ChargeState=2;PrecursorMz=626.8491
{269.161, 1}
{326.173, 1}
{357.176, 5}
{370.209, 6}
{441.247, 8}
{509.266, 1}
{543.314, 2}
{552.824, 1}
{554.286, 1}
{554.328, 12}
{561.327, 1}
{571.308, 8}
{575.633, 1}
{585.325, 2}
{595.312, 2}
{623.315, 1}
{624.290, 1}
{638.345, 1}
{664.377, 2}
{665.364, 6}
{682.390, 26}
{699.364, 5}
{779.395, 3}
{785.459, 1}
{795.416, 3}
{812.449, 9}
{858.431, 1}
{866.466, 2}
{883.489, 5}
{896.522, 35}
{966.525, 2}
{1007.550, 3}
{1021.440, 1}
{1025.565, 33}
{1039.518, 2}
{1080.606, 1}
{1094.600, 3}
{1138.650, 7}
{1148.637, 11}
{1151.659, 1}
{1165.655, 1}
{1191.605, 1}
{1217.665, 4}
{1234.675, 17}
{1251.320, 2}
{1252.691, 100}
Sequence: NLEK(+86.04)QIATLH (fairly high)
Calculated monoisotopic mass: 1251.6823 Da | Precursor error: +1.1 ppm | Matched intensity: 82% | Bonds covered: 8 of 9 | Peptide ends: one end was not made by the enzyme | Order not fixed by the main ion series: L9-H10
Peak identities: 269.161 (y2); 370.209 (y3); 441.247 (y4); 554.328 (y5); 682.390 (y6); 896.522 (y7); 1025.565 (y8); 1138.650 (y9); 357.176 (b3); 571.308 (b4); 699.364 (b5); 812.449 (b6); 883.489 (b7); 664.377 (y6-H2O); 665.364 (y6-NH3); 1007.550 (y8-H2O); 554.286 (b4-NH3); 795.416 (b6-NH3); 866.466 (b7-NH3); 966.525 (b8-H2O); 1080.606 (b9-NH3); 543.314 (a4); 1252.691 (prec); 585.325 (LEK(+86.04)Q internal)

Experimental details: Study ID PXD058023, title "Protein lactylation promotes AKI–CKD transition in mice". Sample: Mus musculus. The sample: material: kidney. The protein sample was treated with trypsin for digestion. Instrument = timsTOF Pro. Charge deconvolution was applied to those fragments whose charge was readable.